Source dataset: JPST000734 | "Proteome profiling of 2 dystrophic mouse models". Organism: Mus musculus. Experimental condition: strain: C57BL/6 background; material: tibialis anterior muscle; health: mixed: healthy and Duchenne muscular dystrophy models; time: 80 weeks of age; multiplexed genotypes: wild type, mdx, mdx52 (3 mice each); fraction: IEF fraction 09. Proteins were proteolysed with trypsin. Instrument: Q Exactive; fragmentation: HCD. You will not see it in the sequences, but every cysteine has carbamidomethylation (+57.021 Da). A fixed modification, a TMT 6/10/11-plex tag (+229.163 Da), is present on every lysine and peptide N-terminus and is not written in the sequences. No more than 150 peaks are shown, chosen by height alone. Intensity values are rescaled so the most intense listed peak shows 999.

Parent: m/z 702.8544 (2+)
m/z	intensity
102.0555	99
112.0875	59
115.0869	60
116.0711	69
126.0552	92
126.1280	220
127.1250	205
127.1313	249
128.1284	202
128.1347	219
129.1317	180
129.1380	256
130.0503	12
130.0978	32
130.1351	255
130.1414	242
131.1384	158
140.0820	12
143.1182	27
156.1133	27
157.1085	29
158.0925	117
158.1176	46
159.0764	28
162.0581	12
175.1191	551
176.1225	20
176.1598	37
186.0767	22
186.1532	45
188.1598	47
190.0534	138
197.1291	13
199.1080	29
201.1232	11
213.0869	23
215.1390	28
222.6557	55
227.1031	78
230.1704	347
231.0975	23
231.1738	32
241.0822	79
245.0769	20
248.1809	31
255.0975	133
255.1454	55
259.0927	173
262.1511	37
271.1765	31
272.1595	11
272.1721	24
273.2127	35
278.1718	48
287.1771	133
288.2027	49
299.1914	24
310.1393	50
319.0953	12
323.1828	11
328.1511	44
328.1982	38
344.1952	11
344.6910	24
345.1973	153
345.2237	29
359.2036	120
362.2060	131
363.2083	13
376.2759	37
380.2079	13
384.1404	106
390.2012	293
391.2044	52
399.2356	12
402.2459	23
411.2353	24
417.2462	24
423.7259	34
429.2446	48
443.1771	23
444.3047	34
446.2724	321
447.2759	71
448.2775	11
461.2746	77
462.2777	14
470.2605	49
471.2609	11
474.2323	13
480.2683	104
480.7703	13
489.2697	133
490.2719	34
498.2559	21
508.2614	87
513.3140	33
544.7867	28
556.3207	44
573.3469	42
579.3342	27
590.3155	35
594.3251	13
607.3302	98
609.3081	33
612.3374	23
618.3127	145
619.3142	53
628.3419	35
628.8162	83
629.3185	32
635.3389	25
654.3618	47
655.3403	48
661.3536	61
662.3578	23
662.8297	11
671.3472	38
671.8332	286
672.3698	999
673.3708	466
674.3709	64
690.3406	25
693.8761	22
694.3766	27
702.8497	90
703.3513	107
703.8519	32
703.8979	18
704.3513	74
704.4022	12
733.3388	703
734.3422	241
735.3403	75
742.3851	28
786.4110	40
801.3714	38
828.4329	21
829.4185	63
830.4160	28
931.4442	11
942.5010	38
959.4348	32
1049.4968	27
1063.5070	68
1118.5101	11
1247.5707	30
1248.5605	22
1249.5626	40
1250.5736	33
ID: CVEDPETGLR
Confidence: near certain
Close rivals: n/a
Modifications: only the fixed ones
Calculated mass: 1403.6918 Da
Error: +1.8 ppm
Explained intensity: 68%
Bond coverage: 8 of 9
Source protein: Plectin (Plec, Q9QXS1)
Species: Mus musculus
Precursor neutral mass: 1403.694 Da
Peak labels:
672.37 → y6
733.34 → b4
175.12 → y1
673.37 → y6 isotope
230.17 → whole tag
446.27 → y4
390.20 → b1
129.14 → tag reporter
130.14 → tag reporter
127.13 → tag reporter
130.14 → tag reporter
734.34 → b4 isotope
126.13 → tag reporter
128.13 → tag reporter
127.13 → tag reporter
128.13 → tag reporter
129.13 → tag reporter
131.14 → tag reporter
618.31 → b3
489.27 → b2
362.21 → a1
158.09 → y1-NH3
703.35 → prec^2 isotope
102.06 → E immonium
702.85 → prec^2
508.26 → y9^2
227.10 → int. PE
461.27 → a2
735.34 → b4 2nd isotope
447.28 → y4 isotope
674.37 → y6 2nd isotope
112.09 → R-NH3 immonium
619.31 → b3 isotope
391.20 → b1 isotope
310.14 → int. PET-H2O
288.20 → y2
429.24 → y4-NH3
655.34 → y6-NH3
654.36 → y6-H2O
328.15 → int. PET
328.20 → y3-NH3
590.32 → a3
490.27 → b2 isotope
703.85 → prec^2 2nd isotope
231.17 → whole tag isotope
959.43 → b6
271.18 → y2-NH3
345.22 → y3
157.11 → y1-H2O
199.11 → int. PE-CO
159.08 → int. TG
213.09 → int. DP
443.18 → int. DPET
231.10 → int. ET
498.26 → int. PETGL
245.08 → int. ED
176.12 → y1 isotope
462.28 → a2 isotope
363.21 → a1 isotope
931.44 → a6
272.16 → int. TGL
448.28 → y4 2nd isotope